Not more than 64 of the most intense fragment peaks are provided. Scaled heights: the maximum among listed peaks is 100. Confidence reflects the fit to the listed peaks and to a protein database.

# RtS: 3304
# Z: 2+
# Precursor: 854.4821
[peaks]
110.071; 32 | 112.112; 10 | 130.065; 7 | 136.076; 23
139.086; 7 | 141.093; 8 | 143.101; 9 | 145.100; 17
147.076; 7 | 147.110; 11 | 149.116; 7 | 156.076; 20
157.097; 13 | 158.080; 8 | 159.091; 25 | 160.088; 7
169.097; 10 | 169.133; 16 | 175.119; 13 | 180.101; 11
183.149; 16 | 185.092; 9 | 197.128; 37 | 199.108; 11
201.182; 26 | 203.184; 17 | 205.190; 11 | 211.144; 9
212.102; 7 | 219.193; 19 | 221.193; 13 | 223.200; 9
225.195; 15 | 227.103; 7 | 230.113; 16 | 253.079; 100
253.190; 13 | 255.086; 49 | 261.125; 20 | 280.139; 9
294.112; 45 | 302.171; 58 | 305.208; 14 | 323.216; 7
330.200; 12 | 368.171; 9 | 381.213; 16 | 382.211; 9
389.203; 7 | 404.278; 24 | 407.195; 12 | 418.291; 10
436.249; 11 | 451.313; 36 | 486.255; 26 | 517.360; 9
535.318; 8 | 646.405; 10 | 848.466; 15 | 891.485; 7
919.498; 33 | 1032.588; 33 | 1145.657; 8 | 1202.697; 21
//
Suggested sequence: [+304.2054]-VLESDALIGVIM[+15.9949]Q - confident
PTMs: an iTRAQ 8-plex tag on the N-terminus and oxidation on M12
Elemental formula: C68[13C]7H130N17[15N]O24S
Calculated monoisotopic mass: 1706.9431 Da
Protein match: Nose resistant-to-fluoxetine protein N-terminal domain-containing protein (C7M84_001383, A0A423TTY6)
Protein's organism: Penaeus vannamei
Specificity: one end was not made by the enzyme
Assigned peaks: y1 147.076 | y2 294.112 | y3 407.195 | b1 404.278 | b2 517.360 | b3 646.405 | b5 848.466 | b6 919.498 | b7 1032.588 | b8 1145.657 | b9 1202.697 | y2-CH4SO 230.113

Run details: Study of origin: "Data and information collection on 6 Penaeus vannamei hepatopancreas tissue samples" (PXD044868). This sample is of Penaeus vannamei origin. Recorded for this sample: material: hepatopancreas; treatment: white spot syndrome virus infection; time: 12 h post infection. The protein sample was treated with trypsin for digestion. The measurements were made on Q Exactive HF.